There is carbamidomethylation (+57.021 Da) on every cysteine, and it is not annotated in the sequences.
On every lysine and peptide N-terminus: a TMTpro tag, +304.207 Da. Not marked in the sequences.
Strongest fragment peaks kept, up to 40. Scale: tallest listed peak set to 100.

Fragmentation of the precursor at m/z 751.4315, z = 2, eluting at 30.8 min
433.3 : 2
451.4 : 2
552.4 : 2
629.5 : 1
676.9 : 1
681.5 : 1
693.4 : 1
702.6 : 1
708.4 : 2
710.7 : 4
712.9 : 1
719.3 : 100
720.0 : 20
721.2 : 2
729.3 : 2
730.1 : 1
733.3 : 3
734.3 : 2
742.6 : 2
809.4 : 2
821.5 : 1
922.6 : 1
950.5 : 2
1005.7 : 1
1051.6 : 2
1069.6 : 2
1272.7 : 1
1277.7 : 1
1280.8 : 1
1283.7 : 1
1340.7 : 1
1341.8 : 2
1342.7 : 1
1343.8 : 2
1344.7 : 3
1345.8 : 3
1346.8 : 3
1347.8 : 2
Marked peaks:
y1+ +K	451.4
y3+ +ET	681.5
prec-H2O++	742.6
Candidate: QM(ox)IQETK (90%)
Modifications: oxidation on M2; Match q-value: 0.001; Source protein: Laminin subunit alpha-5 (LAMA5, O15230); Protein positions: 2849-2855; Species: Homo sapiens; Residues whose order the peaks leave open: Q1-Q4, E5-T6

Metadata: Organism(s): Homo sapiens. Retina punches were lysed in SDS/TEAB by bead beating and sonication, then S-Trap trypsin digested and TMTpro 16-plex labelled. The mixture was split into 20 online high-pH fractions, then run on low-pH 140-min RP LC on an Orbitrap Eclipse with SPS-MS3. Experimental condition: material: retina (macular punch inferior to fovea); mixed in multiplex: post-mortem interval 12 h and 18 h, 7 donors; fraction: high pH fraction 22% acetonitrile. Protease for the digest: trypsin. Recorded with CID fragmentation (instrument: Orbitrap Eclipse). MS2 resolution: low (0.5 m/z tolerance).